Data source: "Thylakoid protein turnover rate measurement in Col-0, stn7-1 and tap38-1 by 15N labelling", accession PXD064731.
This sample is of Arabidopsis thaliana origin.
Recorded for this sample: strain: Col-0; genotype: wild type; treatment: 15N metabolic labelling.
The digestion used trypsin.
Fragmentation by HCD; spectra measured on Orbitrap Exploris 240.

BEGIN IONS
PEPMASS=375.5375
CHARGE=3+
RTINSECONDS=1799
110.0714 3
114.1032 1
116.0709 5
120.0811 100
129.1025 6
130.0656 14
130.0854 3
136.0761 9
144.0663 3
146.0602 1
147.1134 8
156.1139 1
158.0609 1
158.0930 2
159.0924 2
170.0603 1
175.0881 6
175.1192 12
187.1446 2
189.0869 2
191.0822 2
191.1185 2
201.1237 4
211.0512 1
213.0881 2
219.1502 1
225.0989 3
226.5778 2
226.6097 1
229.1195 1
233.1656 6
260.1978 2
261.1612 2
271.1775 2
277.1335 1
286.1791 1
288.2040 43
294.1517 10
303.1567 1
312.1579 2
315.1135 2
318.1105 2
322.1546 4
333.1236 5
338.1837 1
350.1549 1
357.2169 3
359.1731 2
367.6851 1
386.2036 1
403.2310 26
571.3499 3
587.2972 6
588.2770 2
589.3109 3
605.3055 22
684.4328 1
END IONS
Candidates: {"DTSHIPDVLK": "90%"}
Modified residues: none
Chemical formula: C49H81N13O17
Theoretical neutral mass: 1123.5873 Da
Precursor error: +3.0 ppm
Bond coverage: 4 of 9
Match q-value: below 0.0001
From protein: Lipid phosphate phosphatase gamma (LPPG, Q6NLA5)
Species: Arabidopsis thaliana
Neutral mass: 1123.591 Da
Residues the ladder does not order: D1-H4, P6-V8
Ions assigned: 147.1134 = y1+, 129.1025 = y1-H2O+, 130.0854 = y1-NH3+, 571.3499 = y5+, 110.0714 = imm. H, 189.0869 = a2+, 260.1978 = y2+, 684.4328 = y6+, 286.1791 = y5++